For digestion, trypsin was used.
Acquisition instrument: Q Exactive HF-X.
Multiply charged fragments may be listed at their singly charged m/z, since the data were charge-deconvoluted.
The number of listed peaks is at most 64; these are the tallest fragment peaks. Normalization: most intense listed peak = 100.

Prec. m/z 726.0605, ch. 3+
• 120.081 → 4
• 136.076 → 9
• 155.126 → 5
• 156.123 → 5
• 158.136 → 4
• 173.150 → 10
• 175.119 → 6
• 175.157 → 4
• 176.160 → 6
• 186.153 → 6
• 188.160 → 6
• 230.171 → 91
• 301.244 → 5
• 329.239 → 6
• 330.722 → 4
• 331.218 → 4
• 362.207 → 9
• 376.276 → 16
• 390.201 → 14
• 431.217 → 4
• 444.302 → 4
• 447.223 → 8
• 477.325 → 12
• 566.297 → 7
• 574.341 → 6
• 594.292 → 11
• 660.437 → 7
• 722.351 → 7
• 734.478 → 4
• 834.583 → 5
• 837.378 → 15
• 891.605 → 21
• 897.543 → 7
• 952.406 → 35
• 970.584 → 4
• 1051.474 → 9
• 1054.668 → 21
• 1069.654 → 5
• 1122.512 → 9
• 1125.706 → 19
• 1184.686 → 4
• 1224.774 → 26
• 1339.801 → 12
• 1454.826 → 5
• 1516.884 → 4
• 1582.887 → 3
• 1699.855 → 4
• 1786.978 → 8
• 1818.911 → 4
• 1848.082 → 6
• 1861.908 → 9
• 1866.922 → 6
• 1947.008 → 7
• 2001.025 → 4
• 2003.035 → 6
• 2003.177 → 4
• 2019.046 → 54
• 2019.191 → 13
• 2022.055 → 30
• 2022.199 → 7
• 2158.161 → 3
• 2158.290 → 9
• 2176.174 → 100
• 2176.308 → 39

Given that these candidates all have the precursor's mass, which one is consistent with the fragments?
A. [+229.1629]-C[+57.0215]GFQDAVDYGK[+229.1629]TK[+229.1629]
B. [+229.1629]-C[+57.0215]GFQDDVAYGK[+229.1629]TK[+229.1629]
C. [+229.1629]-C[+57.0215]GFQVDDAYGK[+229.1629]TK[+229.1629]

Selected: B, [+229.1629]-C[+57.0215]GFQDDVAYGK[+229.1629]TK[+229.1629].

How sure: high
What each peak is: 120.081 = imm F | 136.076 = imm Y | 230.171 = whole tag | 362.207 = a1 | 376.276 = y1 | 390.201 = b1 | 447.223 = b2 | 477.325 = y2 | 566.297 = a3 | 594.292 = b3 | 722.351 = b4 | 834.583 = y3 | 837.378 = b5 | 891.605 = y4 | 952.406 = b6 | 1051.474 = b7 | 1054.668 = y5 | 1122.512 = b8 | 1125.706 = y6 | 1224.774 = y7 | 1339.801 = y8 | 1454.826 = y9 | 1582.887 = y10 | 1699.855 = b11 | 1786.978 = y12 | 2176.174 = precursor